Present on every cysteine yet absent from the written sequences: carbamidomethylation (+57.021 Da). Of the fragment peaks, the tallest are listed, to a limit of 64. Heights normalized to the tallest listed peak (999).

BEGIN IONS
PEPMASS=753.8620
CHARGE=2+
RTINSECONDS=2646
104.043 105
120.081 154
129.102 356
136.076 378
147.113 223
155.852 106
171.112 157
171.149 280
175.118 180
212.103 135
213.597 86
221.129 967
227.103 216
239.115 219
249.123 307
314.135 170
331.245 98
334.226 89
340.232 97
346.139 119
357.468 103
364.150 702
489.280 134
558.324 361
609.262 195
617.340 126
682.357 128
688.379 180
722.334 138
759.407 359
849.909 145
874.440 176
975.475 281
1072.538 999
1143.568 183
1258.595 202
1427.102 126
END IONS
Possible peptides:
1) TFDAPTDAAQASVGR, 99%
PTMs: none
Calculated mass: 1505.7110 Da
Bond coverage: 10 of 14
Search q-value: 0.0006
Precursor neutral mass: 1505.709 Da
Order not shown by the fragments: T1-F2, A11-G14
Annotation:
y1 175.118
y5 489.280
y6 617.340
y7 688.379
y8 759.407
y9 874.440
y10 975.475
y11 1072.538
y12 1143.568
y13 1258.595
b2 249.123
b3 364.150
b3-H2O 346.139
a2 221.129
int. PTD 314.135
immonium F 120.081

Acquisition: Proteins were cut into peptides with trypsin. Peptides were fragmented with HCD and the spectra were recorded on Q Exactive.